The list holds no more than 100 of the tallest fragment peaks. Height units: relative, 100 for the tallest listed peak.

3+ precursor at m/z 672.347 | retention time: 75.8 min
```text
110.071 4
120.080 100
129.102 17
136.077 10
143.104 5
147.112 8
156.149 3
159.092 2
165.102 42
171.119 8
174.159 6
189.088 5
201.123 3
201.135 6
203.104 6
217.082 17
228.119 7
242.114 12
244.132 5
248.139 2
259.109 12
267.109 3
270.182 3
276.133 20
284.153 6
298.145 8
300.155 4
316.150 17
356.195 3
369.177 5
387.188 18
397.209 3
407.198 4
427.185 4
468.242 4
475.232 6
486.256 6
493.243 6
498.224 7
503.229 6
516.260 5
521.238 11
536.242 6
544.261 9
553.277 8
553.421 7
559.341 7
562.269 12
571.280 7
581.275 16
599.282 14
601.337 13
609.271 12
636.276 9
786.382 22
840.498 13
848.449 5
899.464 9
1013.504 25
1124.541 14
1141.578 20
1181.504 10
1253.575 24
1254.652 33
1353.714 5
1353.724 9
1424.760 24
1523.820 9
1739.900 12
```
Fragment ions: 147.112 [y1] | 407.198 [y3] | 536.242 [y4] | 786.382 [y6] | 899.464 [y7] | 1013.504 [y8] | 1141.578 [y9] | 571.280 [y9++] | 1254.652 [y10] | 1353.724 [y11] | 1424.760 [y12] | 1523.820 [y13] | 276.133 [b2] | 1739.900 [b15] | 129.102 [y1-H2O] | 1124.541 [y9-NH3] | 259.109 [b2-NH3] | 248.139 [a2] | 189.088 [SE-CO internal] | 217.082 [SE internal] | 267.109 [HE internal] | 270.182 [VAV internal] | 300.155 [EVA internal] | 316.150 [SEV internal] | 356.195 [LQN internal] | 387.188 [SEVA internal] | 110.071 [imm H] | 120.080 [imm F]
Suggested sequence: FQSEVAVLQNIIHEMEK
Probability correct: 0.99
Molecular formula: C89H143N23O28S
Calculated monoisotopic mass: 2014.0194 Da
Bonds covered: 13 of 16
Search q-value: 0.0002
Order taken from the database: F1-Q2, S3-E4, I12-H13

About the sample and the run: The proteins were cleaved with trypsin.